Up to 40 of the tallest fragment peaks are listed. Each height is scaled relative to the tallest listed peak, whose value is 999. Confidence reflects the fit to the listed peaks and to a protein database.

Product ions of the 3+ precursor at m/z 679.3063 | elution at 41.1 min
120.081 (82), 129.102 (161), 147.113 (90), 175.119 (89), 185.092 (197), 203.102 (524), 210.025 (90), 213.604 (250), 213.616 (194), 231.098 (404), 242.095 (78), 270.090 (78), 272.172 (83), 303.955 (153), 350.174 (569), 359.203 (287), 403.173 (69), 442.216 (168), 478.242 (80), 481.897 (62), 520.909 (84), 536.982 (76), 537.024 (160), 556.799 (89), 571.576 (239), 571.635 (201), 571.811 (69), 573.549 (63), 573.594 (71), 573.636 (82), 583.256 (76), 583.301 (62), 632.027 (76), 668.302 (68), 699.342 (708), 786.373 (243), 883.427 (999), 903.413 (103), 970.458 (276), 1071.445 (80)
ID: TEM[Oxidation]DKSPFNSPSPQDSPR
ID confidence: firm
Molecular formula: C84H130N24O33S | Theoretical neutral mass: 2034.8953 Da | Precursor mass error: +0.9 ppm | Explained intensity: 64% | Backbone bonds with an ion: 9 of 17 | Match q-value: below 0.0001 | From protein: Nuclear factor 1 C-type (Nfic, P70255) | Protein positions: 328-345 | Species: Mus musculus | Residues whose order the peaks leave open: T1-E2, M3-P7, F8-N9, P13-D15
Fragment assignments:
883.427 → y8
699.342 → y6
350.174 → y6^2+
203.102 → a2
231.098 → b2
359.203 → y3
970.458 → y9
786.373 → y7
185.092 → int(SP)
442.216 → y8^2+
903.413 → y16^2+
175.119 → y1
272.172 → y2
120.081 → imm. F
403.173 → b7^2+

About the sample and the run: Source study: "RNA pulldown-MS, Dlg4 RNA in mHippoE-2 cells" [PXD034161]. organism=Mus musculus. Proteins were cut into peptides with trypsin. Note that the instrument was Q Exactive HF.